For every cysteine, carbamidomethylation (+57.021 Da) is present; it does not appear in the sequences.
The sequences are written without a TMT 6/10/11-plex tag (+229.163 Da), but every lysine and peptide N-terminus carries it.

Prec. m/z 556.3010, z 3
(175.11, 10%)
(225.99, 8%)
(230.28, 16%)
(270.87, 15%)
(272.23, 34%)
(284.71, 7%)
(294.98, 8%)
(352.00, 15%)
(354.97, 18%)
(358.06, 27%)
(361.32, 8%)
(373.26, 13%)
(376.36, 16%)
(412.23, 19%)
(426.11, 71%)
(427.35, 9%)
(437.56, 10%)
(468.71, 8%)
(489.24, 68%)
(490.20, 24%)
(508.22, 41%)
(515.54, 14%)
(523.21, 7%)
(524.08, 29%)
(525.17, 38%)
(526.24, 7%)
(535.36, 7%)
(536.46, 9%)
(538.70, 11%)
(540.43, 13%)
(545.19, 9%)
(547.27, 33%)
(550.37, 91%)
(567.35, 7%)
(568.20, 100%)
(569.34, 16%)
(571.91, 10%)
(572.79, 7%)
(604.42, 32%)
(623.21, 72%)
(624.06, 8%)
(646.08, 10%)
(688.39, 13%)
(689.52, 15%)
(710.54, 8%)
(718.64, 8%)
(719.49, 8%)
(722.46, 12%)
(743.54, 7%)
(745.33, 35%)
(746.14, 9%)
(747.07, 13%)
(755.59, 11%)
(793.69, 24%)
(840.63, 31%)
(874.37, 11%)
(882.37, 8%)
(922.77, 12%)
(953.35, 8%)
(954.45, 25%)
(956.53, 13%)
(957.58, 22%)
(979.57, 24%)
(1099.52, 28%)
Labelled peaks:
mz,ion
568.20,b3
426.11,y4
508.22,y5-NH3
525.17,y5
745.33,y7
1099.52,y11
358.06,b1
979.57,b8
569.34,b3 M+1
540.43,a3
688.39,y6
747.07,b13²⁺
373.26,y7²⁺
722.46,b5
874.37,y8
571.91,b9²⁺
437.56,y8²⁺ or y13³⁺
175.11,y1
746.14,y7 M+1
294.98,y2-NH3
526.24,y5 M+1
284.71,b3²⁺
Candidate: QPLPGAEGYVGGHR [0.99]
Error: +1.3 ppm | Cleavages seen: 9 of 13 | Precursor neutral mass: 1665.881 Da | Order not shown by the fragments: P2-L3, P4-G5, G11-H13

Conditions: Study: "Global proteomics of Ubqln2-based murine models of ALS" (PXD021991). The study's record names Homo sapiens and Mus musculus. Urea lysis, reduction/alkylation, methanol-chloroform precipitation, LysC/trypsin digestion, TMT10-plex labelling, basic-pH reversed-phase fractionation (12 fractions), nanoLC C18 with SPS-MS3 on an Orbitrap Fusion. The sample: material: hippocampus; tmt channels: Ubqln2 knockout and wild type littermates mixed; method: TMT10-plex SPS-MS3, Orbitrap Fusion; fraction: 2. enzyme=trypsin. How were the ions fragmented? By CID. MS2 resolution: low (0.5 m/z tolerance).